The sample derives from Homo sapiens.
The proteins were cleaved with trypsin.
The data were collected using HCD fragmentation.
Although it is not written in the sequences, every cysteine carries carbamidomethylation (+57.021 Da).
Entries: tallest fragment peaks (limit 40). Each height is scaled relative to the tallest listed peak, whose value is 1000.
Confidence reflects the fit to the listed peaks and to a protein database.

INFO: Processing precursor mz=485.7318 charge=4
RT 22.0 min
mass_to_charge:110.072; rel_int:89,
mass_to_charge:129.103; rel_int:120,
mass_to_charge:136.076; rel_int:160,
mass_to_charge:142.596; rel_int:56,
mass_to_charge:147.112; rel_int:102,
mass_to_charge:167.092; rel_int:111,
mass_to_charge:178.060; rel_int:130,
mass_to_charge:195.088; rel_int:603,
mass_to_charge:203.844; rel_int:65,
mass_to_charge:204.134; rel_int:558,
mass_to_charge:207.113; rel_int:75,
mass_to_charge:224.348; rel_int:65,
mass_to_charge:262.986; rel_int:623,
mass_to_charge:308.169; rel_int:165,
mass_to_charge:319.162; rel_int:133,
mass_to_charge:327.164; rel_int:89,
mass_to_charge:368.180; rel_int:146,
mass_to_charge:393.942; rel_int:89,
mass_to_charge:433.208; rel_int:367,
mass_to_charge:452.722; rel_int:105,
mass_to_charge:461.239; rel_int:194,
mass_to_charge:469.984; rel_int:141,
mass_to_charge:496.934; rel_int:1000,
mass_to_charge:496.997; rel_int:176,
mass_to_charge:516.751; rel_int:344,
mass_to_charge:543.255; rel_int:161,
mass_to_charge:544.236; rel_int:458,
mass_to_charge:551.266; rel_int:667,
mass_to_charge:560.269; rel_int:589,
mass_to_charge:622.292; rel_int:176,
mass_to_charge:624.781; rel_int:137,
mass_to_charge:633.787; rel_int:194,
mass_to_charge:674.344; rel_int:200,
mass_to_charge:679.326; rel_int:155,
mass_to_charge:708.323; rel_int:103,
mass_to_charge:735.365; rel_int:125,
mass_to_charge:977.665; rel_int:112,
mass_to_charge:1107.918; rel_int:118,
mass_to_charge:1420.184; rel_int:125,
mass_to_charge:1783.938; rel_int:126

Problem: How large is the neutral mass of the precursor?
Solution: With 1.00728 as the proton mass, (m/z − 1.00728) × 4 = 1938.898 Da.

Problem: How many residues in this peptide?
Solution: Length: 17 residues.

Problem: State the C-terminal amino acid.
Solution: Lysine [K].

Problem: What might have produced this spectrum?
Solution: GHLFSHPQQSM(ox)LQNDGK (0.99)

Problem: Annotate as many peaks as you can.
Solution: {"immonium H": 110.072, "y1-H2O": 129.103, "y1": 147.112, "a2": 167.092, "b2": 195.088, "y2": 204.134, "b3": 308.169, "y3": 319.162, "y4": 433.208, "b8^2": 452.722, "b9^2": 516.751, "y5-H2O": 543.255, "y5-NH3": 544.236, "b10-H2O^2": 551.266, "b10^2": 560.269, "y11-H2O^2": 622.292, "b11-H2O^2": 624.781, "b11^2": 633.787, "y6": 674.344, "b6": 679.326}

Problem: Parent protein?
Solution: Storkhead-box protein 1 (STOX1, Q6ZVD7), residues 580 to 596.

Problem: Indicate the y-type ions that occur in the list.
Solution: y1, y2, y3, y4 and y6.

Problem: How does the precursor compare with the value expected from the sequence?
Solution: Expected m/z 485.7324; deviation -1.3 ppm.

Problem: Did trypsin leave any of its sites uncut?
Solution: No, none.